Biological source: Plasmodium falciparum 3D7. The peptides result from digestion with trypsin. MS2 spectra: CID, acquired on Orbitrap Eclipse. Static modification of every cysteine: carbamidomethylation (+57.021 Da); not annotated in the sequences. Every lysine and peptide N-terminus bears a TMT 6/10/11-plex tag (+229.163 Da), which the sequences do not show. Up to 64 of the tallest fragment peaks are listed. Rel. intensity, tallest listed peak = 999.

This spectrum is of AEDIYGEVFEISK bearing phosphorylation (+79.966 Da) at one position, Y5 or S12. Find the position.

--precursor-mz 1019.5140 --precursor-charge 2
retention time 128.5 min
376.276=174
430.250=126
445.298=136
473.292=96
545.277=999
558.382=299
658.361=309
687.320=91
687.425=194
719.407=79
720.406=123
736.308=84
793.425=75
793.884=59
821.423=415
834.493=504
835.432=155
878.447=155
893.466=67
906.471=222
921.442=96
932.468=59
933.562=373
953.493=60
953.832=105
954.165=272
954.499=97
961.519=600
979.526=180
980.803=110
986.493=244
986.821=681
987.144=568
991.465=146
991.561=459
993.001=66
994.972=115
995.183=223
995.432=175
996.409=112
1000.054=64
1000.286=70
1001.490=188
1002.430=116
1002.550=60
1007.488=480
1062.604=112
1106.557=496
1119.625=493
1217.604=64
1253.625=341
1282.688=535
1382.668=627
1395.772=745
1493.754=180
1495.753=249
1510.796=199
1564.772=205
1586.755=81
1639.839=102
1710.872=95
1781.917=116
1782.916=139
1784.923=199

A modification at S12 accounts for b7 at 1007.488, b8 at 1106.557 and b10 at 1382.668, whereas one at Y5 does not. The modification is placed on S12, which gives AEDIYGEVFEIS(ph)K.

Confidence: firm
Fragment matches:
- 376.276: y1
- 430.250: b2
- 445.298: y2-H3PO4
- 545.277: b3
- 558.382: y3-H3PO4
- 658.361: b4
- 687.425: y4-H3PO4
- 793.425: a5
- 821.423: b5
- 834.493: y5-H3PO4
- 878.447: b6
- 932.468: y5
- 933.562: y6-H3PO4
- 1007.488: b7
- 1062.604: y7-H3PO4
- 1106.557: b8
- 1119.625: y8-H3PO4
- 1217.604: y8
- 1253.625: b9
- 1282.688: y9-H3PO4
- 1382.668: b10
- 1395.772: y10-H3PO4
- 1493.754: y10
- 1495.753: b11
- 1510.796: y11-H3PO4
- 1564.772: b12-H3PO4
- 1639.839: y12-H3PO4